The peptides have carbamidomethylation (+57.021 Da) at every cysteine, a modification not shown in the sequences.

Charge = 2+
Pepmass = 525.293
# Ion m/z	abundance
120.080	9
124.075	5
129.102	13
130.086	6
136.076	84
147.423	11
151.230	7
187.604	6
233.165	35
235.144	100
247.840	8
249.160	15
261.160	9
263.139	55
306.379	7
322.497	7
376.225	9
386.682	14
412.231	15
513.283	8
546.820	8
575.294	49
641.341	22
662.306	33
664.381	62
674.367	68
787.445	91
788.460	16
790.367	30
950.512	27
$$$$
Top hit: VYIVYHQK
Estimated probability: 0.99
Modified residues: none | Chemical formula: C51H76N12O12 | Calculated mass: 1048.5706 Da | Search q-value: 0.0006 | Measured neutral mass: 1048.571 Da | Order not fixed by the main ion series: H6-K8
Annotated peaks: 412.231 y3+ | 575.294 y4+ | 674.367 y5+ | 787.445 y6+ | 950.512 y7+ | 263.139 b2+ | 376.225 b3+ | 129.102 y1-H2O+ | 130.086 y1-NH3+ | 235.144 a2+ | 513.283 int IVYH | 136.076 imm Y

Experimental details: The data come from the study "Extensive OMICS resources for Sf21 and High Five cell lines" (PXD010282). Organisms in this study: Spodoptera frugiperda and Trichoplusia ni. Sample conditions: strain: High Five; material: cells; extract: tryptic peptides, high pH reversed-phase prefractionated; method: MaxQuant Andromeda peak list, HCD FTMS. Proteins were subjected to digestion with trypsin. Peaks come from MaxQuant's processed lists, in which most multiply charged fragments are given as 1+.